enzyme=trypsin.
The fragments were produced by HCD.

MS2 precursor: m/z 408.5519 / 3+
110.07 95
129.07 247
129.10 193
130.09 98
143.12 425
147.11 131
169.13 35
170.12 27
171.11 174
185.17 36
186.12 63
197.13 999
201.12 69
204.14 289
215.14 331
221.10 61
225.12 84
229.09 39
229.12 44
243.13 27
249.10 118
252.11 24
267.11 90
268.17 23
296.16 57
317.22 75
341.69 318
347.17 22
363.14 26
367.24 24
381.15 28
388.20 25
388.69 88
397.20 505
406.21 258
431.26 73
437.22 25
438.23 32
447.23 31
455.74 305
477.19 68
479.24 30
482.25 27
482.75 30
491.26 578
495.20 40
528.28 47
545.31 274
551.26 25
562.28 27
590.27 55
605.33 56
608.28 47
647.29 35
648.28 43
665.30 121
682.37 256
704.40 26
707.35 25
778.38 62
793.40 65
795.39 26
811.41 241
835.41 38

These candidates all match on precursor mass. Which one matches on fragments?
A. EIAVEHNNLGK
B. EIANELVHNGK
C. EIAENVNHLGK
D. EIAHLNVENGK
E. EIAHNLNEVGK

A, that is, EIAVEHNNLGK. Matched fragment ions of the b and y series: 12 for A, 5 for B, 6 for C, 5 for D and 5 for E.

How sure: 99%
Peak assignments: imm(H) at 110.07 | y1-H2O at 129.10 | y1-NH3 at 130.09 | int(AV-CO) at 143.12 | y1 at 147.11 | int(AV) at 171.11 | y2-H2O at 186.12 | int(VE-CO) at 201.12 | y2 at 204.14 | a2 at 215.14 | b2-H2O at 225.12 | int(NN) at 229.09 | int(VE) at 229.12 | b2 at 243.13 | int(EH-H2O) at 249.10 | int(HN) at 252.11 | int(EH) at 267.11 | b3-H2O at 296.16 | y3 at 317.22 | y6 2+ at 341.69 | int(EHN-H2O) at 363.14 | int(EHN) at 381.15 | y7 2+ at 406.21 | y4 at 431.26 | int(AVEH) at 437.22 | y8-NH3 2+ at 447.23 | y8 2+ at 455.74 | int(HNNL) at 479.24 | y9-H2O 2+ at 482.25 | y9-NH3 2+ at 482.75 | y9 2+ at 491.26 | int(EHNN) at 495.20 | y5-NH3 at 528.28 | y5 at 545.31 | y6 at 682.37 | y7-H2O at 793.40 | y7 at 811.41